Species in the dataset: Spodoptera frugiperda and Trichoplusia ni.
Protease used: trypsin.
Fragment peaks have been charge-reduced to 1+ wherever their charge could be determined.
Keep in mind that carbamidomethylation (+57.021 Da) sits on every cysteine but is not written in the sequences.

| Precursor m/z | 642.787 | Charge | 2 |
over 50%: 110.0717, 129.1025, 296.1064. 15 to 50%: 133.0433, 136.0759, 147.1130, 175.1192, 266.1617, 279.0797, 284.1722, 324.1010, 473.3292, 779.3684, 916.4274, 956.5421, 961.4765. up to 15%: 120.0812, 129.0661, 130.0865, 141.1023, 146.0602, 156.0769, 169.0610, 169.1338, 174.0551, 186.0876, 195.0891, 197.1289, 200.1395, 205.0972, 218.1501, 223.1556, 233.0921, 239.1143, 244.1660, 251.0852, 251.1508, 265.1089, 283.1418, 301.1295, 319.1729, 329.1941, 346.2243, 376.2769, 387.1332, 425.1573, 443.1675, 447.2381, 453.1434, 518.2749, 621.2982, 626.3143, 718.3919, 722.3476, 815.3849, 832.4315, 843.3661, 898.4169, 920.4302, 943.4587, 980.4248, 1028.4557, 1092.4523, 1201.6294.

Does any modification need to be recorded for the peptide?
No, nothing to report.

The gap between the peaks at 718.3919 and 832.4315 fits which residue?
The interval measures 114.0396 and matches asparagine (N), residue mass 114.0429.

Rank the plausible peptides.
1. CYENSLAYHK, 0.99

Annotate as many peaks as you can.
m/z 110.0717: immonium H
m/z 129.1025: y1-18
m/z 130.0865: y1-17
m/z 133.0433: a1
m/z 136.0759: immonium Y
m/z 147.1130: y1
m/z 266.1617: y2-18
m/z 284.1722: y2
m/z 296.1064: a2
m/z 324.1010: b2
m/z 425.1573: a3
m/z 447.2381: y3
m/z 453.1434: b3
m/z 518.2749: y4
m/z 718.3919: y6
m/z 832.4315: y7
m/z 943.4587: y8-18
m/z 961.4765: y8

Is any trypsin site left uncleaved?
No.

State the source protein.
Macro domain-containing protein RSc0334 (LOC118276954, A0A9R0DFJ2, Spodoptera frugiperda), residues 197 to 206 (not unique: other genes encoding it, 1).

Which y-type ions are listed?
y1, y2, y3, y4, y6, y7 and y8.

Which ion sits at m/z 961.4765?
m/z 961.4765: y8, the last 8 residues (ENSLAYHK), charge 1+.